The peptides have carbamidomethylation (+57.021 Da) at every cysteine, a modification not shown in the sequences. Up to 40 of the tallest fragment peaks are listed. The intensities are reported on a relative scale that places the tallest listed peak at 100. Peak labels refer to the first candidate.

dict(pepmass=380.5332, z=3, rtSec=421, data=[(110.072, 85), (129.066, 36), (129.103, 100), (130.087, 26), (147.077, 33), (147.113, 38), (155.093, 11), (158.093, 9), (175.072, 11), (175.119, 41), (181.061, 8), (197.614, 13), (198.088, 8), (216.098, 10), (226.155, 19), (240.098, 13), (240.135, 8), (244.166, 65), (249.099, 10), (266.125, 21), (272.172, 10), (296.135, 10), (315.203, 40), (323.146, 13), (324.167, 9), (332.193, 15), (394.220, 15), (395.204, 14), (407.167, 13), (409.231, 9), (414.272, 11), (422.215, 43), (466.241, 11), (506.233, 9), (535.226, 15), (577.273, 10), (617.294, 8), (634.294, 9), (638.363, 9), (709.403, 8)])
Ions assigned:
147.11: y1
244.17: y2
315.20: y3
414.27: y4
638.36: y6
709.40: y7
175.07: b2
129.10: y1-H2O
130.09: y1-NH3
226.16: y2-H2O
147.08: a2
296.14: ASH internal
324.17: SHV internal
395.20: ASHV internal
110.07: Imm-H
Leading candidate: SSQQASHVAPK (0.99)
PTMs: none
Formula: C47H78N16O17
Precursor error: +4.1 ppm
Intensity explained: 56%
Bond coverage: 7 of 10
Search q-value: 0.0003
Protein match: Ceruloplasmin (Cp, G3X8Q5)
Organism: Mus musculus

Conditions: The sample material stems from Mus musculus. Sample details: strain: C57BL/6J; material: isolated lung alveolar type 2 cells; genotype: Sftpc I73T knock-in (I73T/CreERT). The proteins had been digested by trypsin. Recorded with HCD fragmentation (instrument: Q Exactive HF).